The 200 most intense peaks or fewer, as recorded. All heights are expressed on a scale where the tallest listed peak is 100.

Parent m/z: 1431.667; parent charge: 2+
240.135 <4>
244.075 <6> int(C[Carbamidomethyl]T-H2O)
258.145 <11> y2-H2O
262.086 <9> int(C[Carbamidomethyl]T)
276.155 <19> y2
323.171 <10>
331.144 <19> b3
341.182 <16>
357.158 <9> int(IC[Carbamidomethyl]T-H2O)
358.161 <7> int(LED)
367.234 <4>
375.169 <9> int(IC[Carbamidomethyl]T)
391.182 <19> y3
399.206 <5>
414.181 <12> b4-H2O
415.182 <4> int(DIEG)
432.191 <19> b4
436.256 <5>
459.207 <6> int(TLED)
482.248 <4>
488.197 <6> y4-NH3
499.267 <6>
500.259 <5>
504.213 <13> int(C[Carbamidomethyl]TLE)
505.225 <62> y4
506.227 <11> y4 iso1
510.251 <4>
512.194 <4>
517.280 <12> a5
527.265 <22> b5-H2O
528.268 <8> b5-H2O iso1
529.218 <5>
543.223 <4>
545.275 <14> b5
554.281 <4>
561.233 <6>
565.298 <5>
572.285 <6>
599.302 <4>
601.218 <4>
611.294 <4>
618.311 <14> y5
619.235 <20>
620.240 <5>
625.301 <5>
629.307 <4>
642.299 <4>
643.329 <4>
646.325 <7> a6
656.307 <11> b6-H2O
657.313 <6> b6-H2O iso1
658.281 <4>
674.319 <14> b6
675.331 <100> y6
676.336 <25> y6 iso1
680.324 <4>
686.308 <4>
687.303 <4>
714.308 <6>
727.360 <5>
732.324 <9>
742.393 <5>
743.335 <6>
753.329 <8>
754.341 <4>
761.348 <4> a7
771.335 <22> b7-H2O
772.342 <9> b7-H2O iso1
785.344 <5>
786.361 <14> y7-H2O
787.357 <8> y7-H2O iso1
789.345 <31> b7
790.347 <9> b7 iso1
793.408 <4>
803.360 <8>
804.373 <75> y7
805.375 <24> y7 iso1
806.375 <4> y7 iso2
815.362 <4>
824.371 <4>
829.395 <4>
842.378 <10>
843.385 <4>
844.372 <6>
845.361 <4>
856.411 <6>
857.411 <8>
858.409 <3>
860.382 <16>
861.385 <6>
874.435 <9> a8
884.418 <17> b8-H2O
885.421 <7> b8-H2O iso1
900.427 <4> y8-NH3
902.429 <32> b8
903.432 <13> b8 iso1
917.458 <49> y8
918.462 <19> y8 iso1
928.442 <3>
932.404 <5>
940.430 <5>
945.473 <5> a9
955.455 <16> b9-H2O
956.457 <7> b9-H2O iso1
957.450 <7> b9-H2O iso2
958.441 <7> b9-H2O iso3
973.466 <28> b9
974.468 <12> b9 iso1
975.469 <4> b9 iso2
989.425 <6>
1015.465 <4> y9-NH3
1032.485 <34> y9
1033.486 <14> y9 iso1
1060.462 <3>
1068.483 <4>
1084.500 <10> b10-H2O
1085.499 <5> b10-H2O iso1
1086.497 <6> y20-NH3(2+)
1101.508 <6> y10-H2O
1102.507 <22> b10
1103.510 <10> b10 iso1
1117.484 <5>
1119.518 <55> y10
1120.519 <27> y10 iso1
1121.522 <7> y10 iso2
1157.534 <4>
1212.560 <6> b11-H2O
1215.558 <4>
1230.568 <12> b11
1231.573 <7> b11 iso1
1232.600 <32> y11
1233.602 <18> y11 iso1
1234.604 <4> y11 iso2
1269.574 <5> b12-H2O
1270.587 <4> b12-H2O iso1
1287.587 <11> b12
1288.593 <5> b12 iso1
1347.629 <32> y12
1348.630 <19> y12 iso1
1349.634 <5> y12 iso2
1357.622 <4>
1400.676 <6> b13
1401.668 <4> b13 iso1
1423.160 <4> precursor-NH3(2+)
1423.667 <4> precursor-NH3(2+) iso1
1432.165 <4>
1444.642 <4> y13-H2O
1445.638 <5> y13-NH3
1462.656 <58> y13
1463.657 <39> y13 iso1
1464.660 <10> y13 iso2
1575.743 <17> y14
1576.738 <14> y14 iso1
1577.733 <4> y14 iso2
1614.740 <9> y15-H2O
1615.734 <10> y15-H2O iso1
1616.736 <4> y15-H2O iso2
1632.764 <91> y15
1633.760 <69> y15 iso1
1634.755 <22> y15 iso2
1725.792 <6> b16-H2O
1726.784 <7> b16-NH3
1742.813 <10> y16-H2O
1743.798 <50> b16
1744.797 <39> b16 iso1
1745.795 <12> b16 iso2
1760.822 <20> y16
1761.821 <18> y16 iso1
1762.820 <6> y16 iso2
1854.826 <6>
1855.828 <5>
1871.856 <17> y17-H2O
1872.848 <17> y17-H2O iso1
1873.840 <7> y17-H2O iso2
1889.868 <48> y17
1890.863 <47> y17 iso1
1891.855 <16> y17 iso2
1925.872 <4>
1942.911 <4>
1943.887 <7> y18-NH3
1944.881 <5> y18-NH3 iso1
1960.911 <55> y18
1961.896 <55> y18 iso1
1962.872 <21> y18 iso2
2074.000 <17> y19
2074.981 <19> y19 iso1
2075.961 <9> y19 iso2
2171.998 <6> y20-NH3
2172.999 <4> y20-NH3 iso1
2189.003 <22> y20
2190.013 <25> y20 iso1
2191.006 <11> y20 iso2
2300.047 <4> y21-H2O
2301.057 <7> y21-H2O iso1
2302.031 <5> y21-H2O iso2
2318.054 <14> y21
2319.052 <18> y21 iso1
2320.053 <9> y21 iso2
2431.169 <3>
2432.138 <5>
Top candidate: GIC[Carbamidomethyl]TLEDLAEQGIDDLSDIEGLNDEK, 99%
Mods: carbamidomethylation on C3
Formula: C118H192N30O50S
Intensity explained: 86%
Backbone bonds with an ion: 22 of 25
Protein match: Transcription termination/antitermination protein NusA (nusA, A0A6L9JKR9)
Position in protein: 459-484

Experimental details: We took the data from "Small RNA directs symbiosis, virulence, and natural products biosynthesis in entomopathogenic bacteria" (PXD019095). Sample species: Photorhabdus laumondii. Cleavage enzyme: trypsin. Instrument of acquisition: Q Exactive.